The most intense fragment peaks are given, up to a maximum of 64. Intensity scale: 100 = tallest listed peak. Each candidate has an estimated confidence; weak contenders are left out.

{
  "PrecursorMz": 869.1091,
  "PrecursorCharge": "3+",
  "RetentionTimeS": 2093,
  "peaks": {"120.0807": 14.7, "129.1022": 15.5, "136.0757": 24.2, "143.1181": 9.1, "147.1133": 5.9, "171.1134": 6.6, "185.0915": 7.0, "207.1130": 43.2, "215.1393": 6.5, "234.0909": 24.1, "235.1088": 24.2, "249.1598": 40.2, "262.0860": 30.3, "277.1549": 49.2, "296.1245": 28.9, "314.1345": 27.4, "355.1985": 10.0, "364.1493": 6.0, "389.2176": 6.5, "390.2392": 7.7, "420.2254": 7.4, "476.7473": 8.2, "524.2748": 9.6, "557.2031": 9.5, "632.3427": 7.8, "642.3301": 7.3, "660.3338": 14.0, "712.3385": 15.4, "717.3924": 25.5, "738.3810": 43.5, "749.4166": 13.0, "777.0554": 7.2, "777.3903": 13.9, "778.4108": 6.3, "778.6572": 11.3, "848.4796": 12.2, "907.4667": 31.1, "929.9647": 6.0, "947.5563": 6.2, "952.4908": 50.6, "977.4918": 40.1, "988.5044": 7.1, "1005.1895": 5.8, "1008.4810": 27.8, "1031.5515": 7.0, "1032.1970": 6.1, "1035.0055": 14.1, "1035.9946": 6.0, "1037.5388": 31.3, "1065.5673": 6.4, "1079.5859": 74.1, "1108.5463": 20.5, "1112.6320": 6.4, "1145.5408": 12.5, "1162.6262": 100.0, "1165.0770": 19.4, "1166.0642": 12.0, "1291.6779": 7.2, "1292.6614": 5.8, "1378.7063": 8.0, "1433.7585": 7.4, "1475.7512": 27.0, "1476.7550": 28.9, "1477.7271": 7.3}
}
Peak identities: 147.1133 is y1 +K; 420.2254 is y3 +SW; 907.4667 is y7; 977.4918 is y16^2+; 1035.0055 is y17^2+ +D; 1108.5463 is y18^2+ +F; 1165.0770 is y19^2+ +I; 777.0554 is y19^3+; 277.1549 is b2 +YL; 390.2392 is b3 +I; 129.1022 is y1-H2O; 249.1598 is a2; 389.2176 is internal-PYK; 120.0807 is imm(F); 136.0757 is imm(Y); 777.3903 is y19^3+ 13C
Candidate: YLIFDPYKSEEANKPNLYSWK [0.90]
Modifications: none; Formula: C124H177N27O35; Calculated monoisotopic mass: 2604.2900 Da; Precursor mass error: +5.9 ppm; Explained intensity: 27%; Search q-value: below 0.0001; Protein match: Transporter (Celly_2724, F0RAH8); Location: 121-141; Observed mass: 2604.305 Da; Stretches of unproven order: Y1-L2, P6-K14, P15-Y18, S19-W20

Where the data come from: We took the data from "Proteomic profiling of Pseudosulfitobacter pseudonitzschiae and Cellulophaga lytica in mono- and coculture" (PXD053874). The study covers Cellulophaga lytica and Pseudosulfitobacter pseudonitzschiae. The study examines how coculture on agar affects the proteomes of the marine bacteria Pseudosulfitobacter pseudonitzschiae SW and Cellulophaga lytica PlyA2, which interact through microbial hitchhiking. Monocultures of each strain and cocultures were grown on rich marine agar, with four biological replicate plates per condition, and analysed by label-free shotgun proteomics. Experimental condition: material: cells from agar colonies; medium: RMAR agar (1.2% agar). For digestion, trypsin was used. Instrument and fragmentation method: Orbitrap Exploris 480, HCD.